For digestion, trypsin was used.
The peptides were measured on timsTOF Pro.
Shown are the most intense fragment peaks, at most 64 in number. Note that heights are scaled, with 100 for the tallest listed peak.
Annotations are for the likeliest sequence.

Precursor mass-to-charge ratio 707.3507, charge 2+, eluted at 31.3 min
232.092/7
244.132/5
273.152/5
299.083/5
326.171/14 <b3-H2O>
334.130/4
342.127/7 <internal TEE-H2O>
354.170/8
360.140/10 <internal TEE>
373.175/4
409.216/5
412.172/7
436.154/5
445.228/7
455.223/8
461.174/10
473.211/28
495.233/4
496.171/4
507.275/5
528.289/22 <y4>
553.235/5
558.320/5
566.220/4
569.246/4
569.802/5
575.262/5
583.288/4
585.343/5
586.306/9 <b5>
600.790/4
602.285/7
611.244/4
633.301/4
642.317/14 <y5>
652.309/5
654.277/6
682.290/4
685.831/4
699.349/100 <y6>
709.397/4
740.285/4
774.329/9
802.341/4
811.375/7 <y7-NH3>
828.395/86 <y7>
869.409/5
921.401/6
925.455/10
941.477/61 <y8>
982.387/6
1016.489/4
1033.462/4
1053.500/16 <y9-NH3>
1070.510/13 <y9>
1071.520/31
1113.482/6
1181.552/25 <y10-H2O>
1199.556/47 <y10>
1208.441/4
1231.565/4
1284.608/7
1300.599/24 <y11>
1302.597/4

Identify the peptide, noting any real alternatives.
ITEELEGNFYAK
ID confidence: 99%

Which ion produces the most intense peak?
The ion at m/z 699.349 is y6, corresponding to the last 6 residues (GNFYAK), charge 1+.

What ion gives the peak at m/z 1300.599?
The peak at m/z 1300.599 is y11: the last 11 residues (TEELEGNFYAK), charge 1+.